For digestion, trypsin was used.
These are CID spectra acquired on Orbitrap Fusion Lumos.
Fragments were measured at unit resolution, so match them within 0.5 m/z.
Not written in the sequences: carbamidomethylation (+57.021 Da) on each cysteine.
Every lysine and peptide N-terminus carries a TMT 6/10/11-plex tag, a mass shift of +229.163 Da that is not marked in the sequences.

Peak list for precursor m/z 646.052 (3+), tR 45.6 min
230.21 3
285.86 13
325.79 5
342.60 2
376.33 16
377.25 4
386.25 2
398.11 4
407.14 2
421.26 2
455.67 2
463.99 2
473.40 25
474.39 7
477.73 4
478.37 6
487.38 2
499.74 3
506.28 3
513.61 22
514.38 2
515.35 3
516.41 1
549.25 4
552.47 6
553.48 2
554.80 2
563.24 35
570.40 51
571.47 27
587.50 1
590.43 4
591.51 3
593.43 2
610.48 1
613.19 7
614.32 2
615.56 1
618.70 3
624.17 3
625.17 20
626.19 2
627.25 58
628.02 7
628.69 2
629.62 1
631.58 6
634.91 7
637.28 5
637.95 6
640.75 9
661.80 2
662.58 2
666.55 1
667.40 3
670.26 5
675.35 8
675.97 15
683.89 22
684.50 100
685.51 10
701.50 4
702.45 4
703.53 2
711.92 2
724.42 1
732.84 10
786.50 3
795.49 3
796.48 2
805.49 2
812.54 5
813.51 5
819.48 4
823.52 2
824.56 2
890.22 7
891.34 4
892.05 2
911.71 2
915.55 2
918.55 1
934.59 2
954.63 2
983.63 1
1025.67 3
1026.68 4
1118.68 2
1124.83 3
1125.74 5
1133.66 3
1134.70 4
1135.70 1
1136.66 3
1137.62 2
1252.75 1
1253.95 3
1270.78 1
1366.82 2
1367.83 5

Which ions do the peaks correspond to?
376.33 = y1 +K, 473.40 = y2 +P, 570.40 = y3 +P, 285.86 = y3(2+), 684.50 = y4 +N, 812.54 = y5 +Q, 515.35 = b2 +RE, 1025.67 = b7, 513.61 = b7(2+), 1124.83 = b8 +V, 563.24 = b8(2+), 627.25 = b9(2+) +Q, 683.89 = b10(2+) +N, 732.84 = b11(2+) +P, 552.47 = y3-18, 795.49 = y5-17, 824.56 = b5-17, 487.38 = a2, 377.25 = y1 isotope, 474.39 = y2 isotope, 516.41 = b2 isotope, 685.51 = y4 isotope

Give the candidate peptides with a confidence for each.
REPQTLAVQNPPK [almost certain]

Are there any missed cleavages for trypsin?
The chain stayed uncut after R1, which makes 1.

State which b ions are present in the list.
b2, b7, b8, b9, b10 and b11.

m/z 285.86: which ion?
m/z 285.86 corresponds to y3(2+), i.e. the last 3 residues (PPK), charge 2+.